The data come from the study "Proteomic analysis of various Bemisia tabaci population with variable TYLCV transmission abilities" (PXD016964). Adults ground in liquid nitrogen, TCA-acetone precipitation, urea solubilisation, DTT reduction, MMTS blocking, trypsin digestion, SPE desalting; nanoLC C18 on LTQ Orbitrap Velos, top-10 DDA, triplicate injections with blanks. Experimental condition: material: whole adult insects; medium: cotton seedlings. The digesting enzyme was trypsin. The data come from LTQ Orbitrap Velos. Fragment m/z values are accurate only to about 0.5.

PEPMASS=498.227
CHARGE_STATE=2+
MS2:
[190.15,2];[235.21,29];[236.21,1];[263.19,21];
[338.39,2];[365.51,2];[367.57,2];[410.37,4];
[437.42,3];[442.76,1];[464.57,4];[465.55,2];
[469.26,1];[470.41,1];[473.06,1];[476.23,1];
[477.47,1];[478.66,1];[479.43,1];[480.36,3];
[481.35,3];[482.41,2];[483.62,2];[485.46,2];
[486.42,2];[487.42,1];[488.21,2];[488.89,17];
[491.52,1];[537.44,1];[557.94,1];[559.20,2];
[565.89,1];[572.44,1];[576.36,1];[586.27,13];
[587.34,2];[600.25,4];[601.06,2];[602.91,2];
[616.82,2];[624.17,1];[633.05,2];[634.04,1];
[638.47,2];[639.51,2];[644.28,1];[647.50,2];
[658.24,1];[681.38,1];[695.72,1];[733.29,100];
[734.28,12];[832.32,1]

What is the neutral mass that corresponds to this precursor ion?
994.439 Da, from (m/z − 1.00728) × 2.

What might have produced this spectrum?
YVFC(mmts)VYR [high, 99%]

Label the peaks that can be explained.
m/z 338.39: y2
m/z 437.42: y3
m/z 586.27: y4
m/z 733.29: y5
m/z 263.19: b2
m/z 410.37: b3
m/z 559.20: b4
m/z 235.21: a2
m/z 488.89: precursor-H2O(2+)
m/z 587.34: y4 iso1
m/z 734.28: y5 iso1